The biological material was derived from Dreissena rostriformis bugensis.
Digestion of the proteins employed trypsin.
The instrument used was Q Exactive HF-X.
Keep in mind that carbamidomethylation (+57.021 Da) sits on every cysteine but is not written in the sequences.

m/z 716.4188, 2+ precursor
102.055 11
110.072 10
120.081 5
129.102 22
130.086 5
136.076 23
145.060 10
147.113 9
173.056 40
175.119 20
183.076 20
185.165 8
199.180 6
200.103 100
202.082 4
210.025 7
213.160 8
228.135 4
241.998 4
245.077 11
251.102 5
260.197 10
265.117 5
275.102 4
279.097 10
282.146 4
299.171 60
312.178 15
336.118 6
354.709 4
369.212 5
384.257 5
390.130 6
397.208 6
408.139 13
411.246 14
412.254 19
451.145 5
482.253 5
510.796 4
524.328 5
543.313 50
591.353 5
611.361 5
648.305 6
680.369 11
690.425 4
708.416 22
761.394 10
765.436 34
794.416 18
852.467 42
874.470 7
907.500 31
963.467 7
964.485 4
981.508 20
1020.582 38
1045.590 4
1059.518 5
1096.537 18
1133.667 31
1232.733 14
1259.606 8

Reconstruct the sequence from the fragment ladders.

The uncharged mass of the precursor at m/z 716.4188 (2+) is 1430.823 Da.

y ions: C-terminus first, starting mass water plus a proton (19.018):
y1 147.113: +128.095 = K
y2 260.197: +113.084 = L/I
y? 543.313: +283.116 = a gap that may be P + W (this step gives no order)
y? 680.369: +137.056 = H
y? 794.416: +114.047 = N
y? 907.500: +113.084 = L/I
y? 1020.582: +113.082 = L/I
y? 1133.667: +113.085 = L/I
y? 1232.733: +99.066 = V
Subtracting the last y ion from MH+: 199.10 = a gap that may be A + Q (this step gives no order)

b ladder from the N-terminus, baseline proton = 1.007:
b2 200.103: +199.096 = a gap that may be A + Q (this step gives no order)
b3 299.171: +99.068 = V
b4 412.254: +113.083 = L/I

Together the steps give [gap 199.096]VLLLNH[gap 283.116]LK, with each open stretch written as its mass. Mass does not tell L from I, so L stands for either.

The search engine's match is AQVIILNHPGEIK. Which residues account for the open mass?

AQ accounts for the 199.096 gap (calc. 199.096).
PGE accounts for the 283.116 gap (calc. 283.117).
Peptide mass: 1430.825 Da (calculated).

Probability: 99%
Fragment annotation: {"102.055": "immonium E", "110.072": "immonium H", "129.102": "y1-H2O", "130.086": "y1-NH3", "147.113": "y1", "183.076": "b2-NH3", "185.165": "int VI-CO", "200.103": "b2", "213.160": "int VI", "228.135": "int QV", "260.197": "y2", "282.146": "b3-NH3", "299.171": "b3", "384.257": "a4", "397.208": "int PGEI", "412.254": "b4", "510.796": "y9(2+)", "543.313": "y5", "680.369": "y6", "794.416": "y7", "907.500": "y8", "1020.582": "y9", "1133.667": "y10", "1232.733": "y11"}